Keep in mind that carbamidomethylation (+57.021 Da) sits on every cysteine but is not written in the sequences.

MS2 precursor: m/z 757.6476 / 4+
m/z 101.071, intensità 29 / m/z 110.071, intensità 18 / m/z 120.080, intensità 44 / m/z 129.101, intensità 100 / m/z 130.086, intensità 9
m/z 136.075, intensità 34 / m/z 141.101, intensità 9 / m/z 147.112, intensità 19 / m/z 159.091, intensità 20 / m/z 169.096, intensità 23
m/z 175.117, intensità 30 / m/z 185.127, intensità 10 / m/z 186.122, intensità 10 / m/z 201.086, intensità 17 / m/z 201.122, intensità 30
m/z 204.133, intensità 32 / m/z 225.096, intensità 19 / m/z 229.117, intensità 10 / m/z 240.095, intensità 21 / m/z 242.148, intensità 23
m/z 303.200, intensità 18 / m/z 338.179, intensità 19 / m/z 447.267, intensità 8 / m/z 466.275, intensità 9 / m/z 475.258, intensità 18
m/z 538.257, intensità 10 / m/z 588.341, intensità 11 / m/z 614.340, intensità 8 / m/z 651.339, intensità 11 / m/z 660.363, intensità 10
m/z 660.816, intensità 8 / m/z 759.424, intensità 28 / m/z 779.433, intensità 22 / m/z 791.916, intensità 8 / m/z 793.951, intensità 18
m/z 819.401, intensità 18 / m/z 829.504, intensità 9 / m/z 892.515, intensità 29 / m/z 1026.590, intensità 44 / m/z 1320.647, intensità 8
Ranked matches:
* IKSHIAEILQQEGFITGWKTEDAEVGK: 0.90
PTMs: none | Molecular formula: C136H215N35O43 | Calculated mass: 3026.5713 Da | Precursor mass error: -3.3 ppm | Intensity explained: 50% | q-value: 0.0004 | Protein: Small ribosomal subunit protein uS8 (rpsH, P49399) | Position in protein: 32-58 | Organism: Streptomyces coelicolor
Matched peaks:
ion	m/z
imm(Q)	101.071
imm(H)	110.071
imm(F)	120.080
y1-18	129.101
y1-17	130.086
y1	147.112
imm(W)	159.091
y2-18	186.122
y2	204.133
y3	303.200
internal SHI	338.179
b4	466.275
y12(2+)	660.816
b7	779.433
y15(2+)	819.401
b8	892.515
y12	1320.647

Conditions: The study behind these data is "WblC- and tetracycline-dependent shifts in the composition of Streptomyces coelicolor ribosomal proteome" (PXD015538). The origin of the sample is Streptomyces coelicolor A3(2). The digest was prepared with trypsin. Instrument used: Q Exactive. Fragmentation used: HCD.